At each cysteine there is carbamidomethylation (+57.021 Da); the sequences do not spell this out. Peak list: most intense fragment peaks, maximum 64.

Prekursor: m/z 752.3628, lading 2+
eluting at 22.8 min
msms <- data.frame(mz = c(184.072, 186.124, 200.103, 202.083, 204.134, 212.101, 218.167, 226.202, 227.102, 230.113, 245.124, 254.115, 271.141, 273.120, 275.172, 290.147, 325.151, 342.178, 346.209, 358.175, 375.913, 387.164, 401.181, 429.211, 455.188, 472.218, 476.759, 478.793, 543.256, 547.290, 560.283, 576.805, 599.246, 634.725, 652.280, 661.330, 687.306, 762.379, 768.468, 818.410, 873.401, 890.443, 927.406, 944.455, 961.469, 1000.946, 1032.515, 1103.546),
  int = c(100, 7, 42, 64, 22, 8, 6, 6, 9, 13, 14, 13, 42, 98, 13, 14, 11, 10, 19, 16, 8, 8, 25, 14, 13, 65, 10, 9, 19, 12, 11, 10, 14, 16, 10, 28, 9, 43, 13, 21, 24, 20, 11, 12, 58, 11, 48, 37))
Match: (carb)-SAAQAAAQTNSNAAGK
Confidence: probable
Competing matches: -
Chemical formula: C58H98N22O25 | Calculated monoisotopic mass: 1502.7073 Da | Intensity explained: 77% | Backbone bonds with an ion: 12 of 15 | From protein: SERPINE1 mRNA-binding protein 1 (SERBP1, Q8NC51) | Protein's organism: Homo sapiens | Order not shown by the fragments: S1-A2, S11-N12, G15-K16
Peak labels: 204.134 (y2), 275.172 (y3), 346.209 (y4), 547.290 (y6), 661.330 (y7), 762.379 (y8), 890.443 (y9), 961.469 (y10), 1032.515 (y11), 1103.546 (y12), 202.083 (b2), 273.120 (b3), 401.181 (b4), 472.218 (b5), 543.256 (b6), 186.124 (y2-H2O), 873.401 (y9-NH3), 944.455 (y10-NH3), 184.072 (b2-H2O), 455.188 (b5-NH3), 245.124 (a3), 200.103 (internal AQ), 230.113 (internal QT), 271.141 (internal AAQ), 342.178 (internal AAQA), 387.164 (internal NSNA)

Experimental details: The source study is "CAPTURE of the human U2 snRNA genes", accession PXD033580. This one is from Homo sapiens. CRISPR affinity purification in situ of regulatory elements (CAPTURE) was used to identify proteins associated with the tandemly repeated human U2 snRNA genes. HEK293 cells stably expressing biotinylated dCas9 and BirA were transfected with a guide RNA targeting the distal sequence element (DSE, guide 3) or the proximal sequence element (PSE, guide 6), or left without guide as a negative control. Crosslinked chromatin was pulled down with streptavidin and the proteins were identified by mass spectrometry. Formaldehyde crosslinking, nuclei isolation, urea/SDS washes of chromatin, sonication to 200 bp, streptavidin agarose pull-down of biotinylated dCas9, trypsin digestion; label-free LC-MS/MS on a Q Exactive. Experimental condition: strain: HEK293 stably expressing dCas9BAP and BirA; material: crosslinked chromatin; treatment: no guide (dCas9 alone); extract: streptavidin pull-down of biotinylated dCas9 (CAPTURE). Proteolytic enzyme: trypsin. MS/MS on Q Exactive, fragmentation by HCD.